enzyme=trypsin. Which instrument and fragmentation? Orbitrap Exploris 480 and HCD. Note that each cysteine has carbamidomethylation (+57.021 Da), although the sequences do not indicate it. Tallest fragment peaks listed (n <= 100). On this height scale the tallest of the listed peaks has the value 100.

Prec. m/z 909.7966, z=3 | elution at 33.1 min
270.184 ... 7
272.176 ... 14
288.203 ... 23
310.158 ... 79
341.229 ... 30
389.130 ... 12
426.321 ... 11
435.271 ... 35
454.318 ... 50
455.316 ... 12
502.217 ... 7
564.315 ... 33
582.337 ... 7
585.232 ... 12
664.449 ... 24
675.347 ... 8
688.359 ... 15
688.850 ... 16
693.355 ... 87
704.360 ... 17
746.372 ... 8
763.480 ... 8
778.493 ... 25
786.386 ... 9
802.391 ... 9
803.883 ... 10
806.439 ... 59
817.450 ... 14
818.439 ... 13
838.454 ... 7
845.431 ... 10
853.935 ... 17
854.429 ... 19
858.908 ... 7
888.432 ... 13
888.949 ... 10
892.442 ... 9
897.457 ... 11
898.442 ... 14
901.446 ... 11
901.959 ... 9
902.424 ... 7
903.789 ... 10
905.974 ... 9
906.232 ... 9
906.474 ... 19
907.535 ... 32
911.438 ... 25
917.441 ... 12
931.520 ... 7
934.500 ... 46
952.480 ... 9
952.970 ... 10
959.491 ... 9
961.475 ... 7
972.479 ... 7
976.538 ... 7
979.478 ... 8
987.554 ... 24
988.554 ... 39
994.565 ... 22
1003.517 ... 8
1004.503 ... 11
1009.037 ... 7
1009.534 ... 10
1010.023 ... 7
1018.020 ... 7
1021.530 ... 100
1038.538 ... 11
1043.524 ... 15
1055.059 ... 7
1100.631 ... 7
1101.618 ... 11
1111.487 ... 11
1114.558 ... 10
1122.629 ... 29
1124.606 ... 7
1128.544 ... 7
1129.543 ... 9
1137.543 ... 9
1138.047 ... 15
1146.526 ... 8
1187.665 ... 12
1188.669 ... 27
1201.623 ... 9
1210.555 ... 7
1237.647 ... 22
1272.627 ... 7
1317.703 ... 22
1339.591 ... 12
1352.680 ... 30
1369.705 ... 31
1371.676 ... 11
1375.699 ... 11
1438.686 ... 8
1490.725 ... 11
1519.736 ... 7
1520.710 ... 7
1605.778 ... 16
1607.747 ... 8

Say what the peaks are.
y(2)	288.203
y(3)	435.271
y(4)	564.315
y(5)	693.355
y(6)	806.439
y(7)	934.500
y(8)	1021.530
y(9)	1375.699
y(9)++	688.359
y(10)	1490.725
y(11)	1605.778
y(17)++	1137.543
b(3)	341.229
b(4)	454.318
b(6)	664.449
b(7)	778.493
b(8)	907.535
b(9)	994.565
b(10)	1122.629
b(11)	1237.647
b(12)	1352.680
b(13)++	853.935
b(14)++	897.457
b(15)++	961.475
b(16)++	1018.020
y(5)-H2O	675.347
y(8)-H2O	1003.517
y(8)-NH3	1004.503
y(12)-NH3++	858.908
y(13)-NH3++	902.424
y(17)-H2O++	1128.544
b(14)-H2O++	888.432
b(15)-H2O++	952.480
b(15)-NH3++	952.970
b(18)-H2O++	1138.047
a(4)	426.321
p-H2O+++	903.789
int DDK(bio)	585.232
b(13)++ iso1	854.429

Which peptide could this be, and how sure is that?
AIRIPLNESQDDK(bio)SQIEEFIR 0.90

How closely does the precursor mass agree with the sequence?
Theoretical m/z 909.7972; mass error -0.7 ppm.

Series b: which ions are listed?
b3, b4, b6, b7, b8, b9, b10, b11, b12, b13, b14, b15 and b16.

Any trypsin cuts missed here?
The peptide has 1, after R3.